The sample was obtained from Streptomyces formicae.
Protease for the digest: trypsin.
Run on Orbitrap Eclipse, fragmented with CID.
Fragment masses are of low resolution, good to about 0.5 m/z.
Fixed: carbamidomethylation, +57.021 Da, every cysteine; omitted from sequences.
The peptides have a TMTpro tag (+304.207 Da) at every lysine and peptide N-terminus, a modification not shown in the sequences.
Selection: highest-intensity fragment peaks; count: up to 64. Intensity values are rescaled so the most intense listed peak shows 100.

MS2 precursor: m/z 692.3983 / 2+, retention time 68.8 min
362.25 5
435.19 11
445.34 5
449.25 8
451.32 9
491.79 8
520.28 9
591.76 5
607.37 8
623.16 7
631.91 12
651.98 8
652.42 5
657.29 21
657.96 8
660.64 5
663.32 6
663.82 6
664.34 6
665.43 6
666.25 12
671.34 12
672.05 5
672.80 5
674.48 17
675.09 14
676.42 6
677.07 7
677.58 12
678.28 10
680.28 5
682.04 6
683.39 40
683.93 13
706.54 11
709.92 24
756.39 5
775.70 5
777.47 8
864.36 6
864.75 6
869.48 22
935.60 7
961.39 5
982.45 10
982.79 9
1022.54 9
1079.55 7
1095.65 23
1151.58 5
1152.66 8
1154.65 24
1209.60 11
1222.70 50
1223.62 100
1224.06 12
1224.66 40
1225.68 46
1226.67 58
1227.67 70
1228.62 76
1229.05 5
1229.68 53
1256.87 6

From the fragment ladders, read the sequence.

Precursor m/z 692.3983 at 2+ works out to 1382.782 Da neutral mass.

Reading from the C-terminal end, the y series starts at water plus a proton (19.018):
y(n) 678.28: +659.26 = a gap, left open
y(n) 777.47: +99.19 = V
y(n) 864.36: +86.89 = S
y(n) 935.60: +71.24 = A
y(n) 1022.54: +86.94 = S
From the last y ion to the whole peptide (MH+): 361.25 = G with the terminal +304.21

Reading from the N-terminal end, the b series starts at a proton (1.007):
b1 362.25: +361.24 = G with the terminal +304.21
b2 449.25: +87.00 = S
b3 520.28: +71.03 = A
b4 607.37: +87.09 = S
b5 706.54: +99.17 = V
b6 869.48: +162.94 = Y
b7 982.45: +112.97 = L/I
b8 1095.65: +113.20 = L/I
b9 1152.66: +57.01 = G
b10 1209.60: +56.94 = G
Step from the final b ion to the whole peptide (MH+ - H2O): 156.18 = R

The peptide in the match is GSASVYLLGGR, at 1382.784 Da by calculation. The ladders do not distinguish L from I.

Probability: 99%
Peak assignments: p-H2O²⁺ at 683.39, b8 at 1095.65, b6 at 869.48, b10 at 1209.60, b5 at 706.54, b7 at 982.45, y6 at 678.28, y10 at 1022.54, b3 at 520.28, b9 at 1152.66, b4 at 607.37, b2 at 449.25, y7 at 777.47, y9 at 935.60, y8 at 864.36, b1 at 362.25